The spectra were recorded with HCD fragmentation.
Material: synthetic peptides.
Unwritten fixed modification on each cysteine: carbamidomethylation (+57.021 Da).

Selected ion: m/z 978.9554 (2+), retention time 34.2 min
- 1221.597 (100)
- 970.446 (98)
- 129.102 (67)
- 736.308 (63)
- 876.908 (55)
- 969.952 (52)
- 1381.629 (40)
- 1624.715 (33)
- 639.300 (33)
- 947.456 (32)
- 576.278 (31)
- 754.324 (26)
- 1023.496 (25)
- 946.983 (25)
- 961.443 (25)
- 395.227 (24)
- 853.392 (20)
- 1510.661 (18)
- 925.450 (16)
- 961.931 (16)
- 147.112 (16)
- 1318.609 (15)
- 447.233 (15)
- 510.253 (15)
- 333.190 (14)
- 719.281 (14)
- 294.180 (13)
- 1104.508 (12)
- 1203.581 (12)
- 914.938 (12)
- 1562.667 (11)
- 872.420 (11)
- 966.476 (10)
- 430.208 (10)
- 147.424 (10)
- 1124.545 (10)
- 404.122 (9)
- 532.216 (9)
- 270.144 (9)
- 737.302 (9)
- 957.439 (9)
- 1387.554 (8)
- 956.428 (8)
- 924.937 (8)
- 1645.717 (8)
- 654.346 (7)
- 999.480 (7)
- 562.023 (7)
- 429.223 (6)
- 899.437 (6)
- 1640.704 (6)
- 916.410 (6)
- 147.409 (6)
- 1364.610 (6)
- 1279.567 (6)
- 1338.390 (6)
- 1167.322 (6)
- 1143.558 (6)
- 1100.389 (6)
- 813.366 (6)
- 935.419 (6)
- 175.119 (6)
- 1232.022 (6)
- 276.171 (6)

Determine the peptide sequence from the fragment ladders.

The 2+ precursor ion, m/z 978.9554, has neutral mass 1955.896 Da.

From a start of water plus a proton (19.018), the y ions read from the C-terminal end:
y1 147.112: +128.094 = K
y2 294.180: +147.068 = F
y3 395.227: +101.047 = T
y4 510.253: +115.026 = D
y5 639.300: +129.047 = E
y6 754.324: +115.024 = D
y7 853.392: +99.068 = V
y8 966.476: +113.084 = L/I
y9 1023.496: +57.020 = G
y10 1124.545: +101.049 = T
y11 1221.597: +97.052 = P
y12 1381.629: +160.032 = C(+57.02)
y13 1510.661: +129.032 = E
y14 1624.715: +114.054 = N
What is left from the last y ion to MH+: 332.19 = a gap (residues unknown)

The b ladder begins at 1.007 (a proton) and is read from the N-terminus:
b(n) 333.190: +332.183 = a gap (residues unknown)
b(n) 447.233: +114.043 = N
b(n) 576.278: +129.045 = E
b(n) 736.308: +160.030 = C(+57.02)
b(n) 1104.508: +368.200 = a gap (residues unknown)
b(n) 1203.581: +99.073 = V
b(n) 1318.609: +115.028 = D
b(n) 1562.667: +244.058 = possibly D + E (order not shown)
From the last b ion to the whole peptide (MH+ - H2O): 376.23 = a gap (residues unknown)

Reading, N- to C-terminus: [332.183 Da]NECPTGLVDEDTFK (unresolved stretches are given as masses). L stands for leucine or isoleucine, which have the same mass.

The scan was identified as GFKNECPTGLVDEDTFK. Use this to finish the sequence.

332.183 = GFK (calculated 332.185)
Whole peptide: calculated 1955.893 Da, measured 1955.896.

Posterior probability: 99%
Peaks accounted for: 129.102 is y1-H2O | 147.112 is y1 | 276.171 is y2-H2O | 294.180 is y2 | 333.190 is b3 | 395.227 is y3 | 404.122 is internal NEC | 429.223 is b4-H2O | 430.208 is b4-NH3 | 447.233 is b4 | 510.253 is y4 | 532.216 is internal KNEC | 576.278 is b5 | 639.300 is y5 | 719.281 is b6-NH3 | 736.308 is b6 | 737.302 is y6-NH3 | 754.324 is y6 | 853.392 is y7 | 876.908 is y15²⁺ | 966.476 is y8 | 969.952 is parent-H2O²⁺ | 970.446 is parent-NH3²⁺ | 1023.496 is y9 | 1104.508 is b10 | 1124.545 is y10 | 1203.581 is b11 | 1221.597 is y11 | 1318.609 is b12 | 1364.610 is y12-NH3 | 1381.629 is y12 | 1510.661 is y13 | 1562.667 is b14 | 1624.715 is y14 | 1645.717 is b15-H2O